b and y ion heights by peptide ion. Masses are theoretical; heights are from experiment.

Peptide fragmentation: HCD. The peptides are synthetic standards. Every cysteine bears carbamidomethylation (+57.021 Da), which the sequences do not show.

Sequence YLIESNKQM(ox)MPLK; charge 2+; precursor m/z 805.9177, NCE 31
147.113 23 y1
260.197 7 y2
277.155 100 b2
357.250 50 y3
390.239 17 b3
488.290 7 y4
519.281 7 b4
546.781 7 y9^2
611.302 20 y10^2
635.326 10 y5
667.844 63 y11^2
724.386 27 y12^2
763.384 13 y6
891.479 10 y7
976.510 7 b8
1005.522 10 y8
1092.554 40 y9
1221.597 40 y10
1254.586 20 b10
1334.681 23 y11

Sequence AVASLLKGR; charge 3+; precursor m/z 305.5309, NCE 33
171.113 17 b2
175.119 24 y1
232.140 26 y2
237.163 7 y4^2
293.705 12 y5^2
337.221 16 y6^2
360.235 77 y3
372.740 7 y7^2
473.319 100 y4
586.404 31 y5
673.436 32 y6
744.473 10 y7

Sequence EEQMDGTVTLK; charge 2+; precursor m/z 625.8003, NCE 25
147.113 20 y1
259.092 16 b2
260.197 12 y2
361.245 33 y3
387.151 19 b3
460.313 14 y4
496.758 25 y9^2
518.192 3 b4
561.279 1 y10^2
561.361 8 y5
618.382 68 y6
633.218 2 b5
733.409 100 y7
864.450 81 y8
992.508 27 y9

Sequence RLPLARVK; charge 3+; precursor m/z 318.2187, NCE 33
147.113 15 y1
246.181 3 y2
270.192 100 b2
354.237 5 b6^2
402.282 5 y3
473.319 41 y4
480.329 4 b4
551.366 2 b5
586.404 15 y5

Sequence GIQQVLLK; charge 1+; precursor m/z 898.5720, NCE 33
147.113 11 y1
171.113 14 b2
260.197 19 y2
299.171 59 b3
373.281 43 y3
427.230 66 b4
472.349 32 y4
526.298 100 b5
600.408 20 y5
639.382 64 b6
728.466 18 y6
752.466 22 b7

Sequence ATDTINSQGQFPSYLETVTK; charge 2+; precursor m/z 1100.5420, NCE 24
248.160 16 y2
347.229 4 y3
389.167 20 b4
448.277 13 y4
502.251 13 b5
577.319 16 y5
616.294 9 b6
690.403 13 y6
703.326 7 b7
831.384 11 b8
849.920 4 y15^2
853.467 7 y7
888.406 4 b9
906.462 7 y16^2
940.499 4 y8
956.986 4 y17^2
1016.464 16 b10
1037.551 100 y9
1163.533 27 b11
1184.620 51 y10
1312.678 11 y11
1369.700 56 y12
1497.758 18 y13
1510.681 2 b14
1584.790 22 y14
1698.833 31 y15
1752.807 2 b16

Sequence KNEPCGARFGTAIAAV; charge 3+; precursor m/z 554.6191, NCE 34
118.086 45 y1
189.123 34 y2
243.145 3 b2
260.160 2 y3
372.188 13 b3
609.788 9 b11^2
645.306 100 b12^2
701.848 61 b13^2
737.367 45 b14^2
749.419 2 y8
772.886 12 b15^2
1289.606 3 b12

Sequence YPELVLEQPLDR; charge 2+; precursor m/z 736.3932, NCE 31
175.119 25 y1
261.123 26 b2
290.146 2 y2
390.166 38 b3
500.283 32 y4
503.250 22 b4
602.318 12 b5
628.341 31 y5
654.862 21 y11^2
715.403 2 b6
757.384 47 y6
844.445 3 b7
870.468 100 y7
969.536 71 y8
972.504 2 b8
1082.620 40 y9
1211.663 38 y10
1308.716 7 y11

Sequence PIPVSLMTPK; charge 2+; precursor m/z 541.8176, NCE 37
147.113 19 y1
211.144 46 b2
244.166 83 y2
345.213 40 y3
436.749 30 y8^2
476.254 12 y4
589.338 9 y5
676.370 100 y6
775.438 38 y7
872.491 98 y8
985.575 2 y9

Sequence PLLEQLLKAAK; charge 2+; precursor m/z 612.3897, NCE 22
147.113 44 y1
211.144 74 b2
218.150 28 y2
289.187 52 y3
324.228 43 b3
417.282 30 y4
453.271 44 b4
503.818 23 b9^2
507.321 75 y9^2
530.366 20 y5
539.337 36 b10^2
563.863 43 y10^2
581.329 13 b5
643.450 16 y6
694.413 22 b6
771.509 32 y7
807.497 35 b7
900.551 62 y8
935.592 33 b8
1006.630 23 b9
1013.635 100 y9
1077.667 52 b10

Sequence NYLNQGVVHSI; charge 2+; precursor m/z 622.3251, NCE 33
110.071 24 immonium H
132.102 3 y1
219.134 9 y2
278.114 81 b2
356.193 100 y3
391.198 53 b3
455.261 35 y4
505.241 5 b4
554.330 8 y5
611.351 45 y6
633.299 3 b5
739.410 11 y7
853.453 63 y8
966.537 50 y9

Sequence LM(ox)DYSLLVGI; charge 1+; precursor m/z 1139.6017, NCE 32
189.123 3 y2
261.127 31 b2
288.192 8 y3
376.154 100 b3
539.217 32 b4
626.249 39 b5
739.333 72 b6
852.417 26 b7
951.486 9 b8
1008.507 2 b9

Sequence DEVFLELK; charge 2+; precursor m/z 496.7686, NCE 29
147.113 7 y1
245.077 100 b2
260.197 19 y2
325.200 2 y5^2
344.145 15 b3
374.734 4 y6^2
389.239 12 y3
491.214 2 b4
502.324 27 y4
649.392 87 y5
748.460 74 y6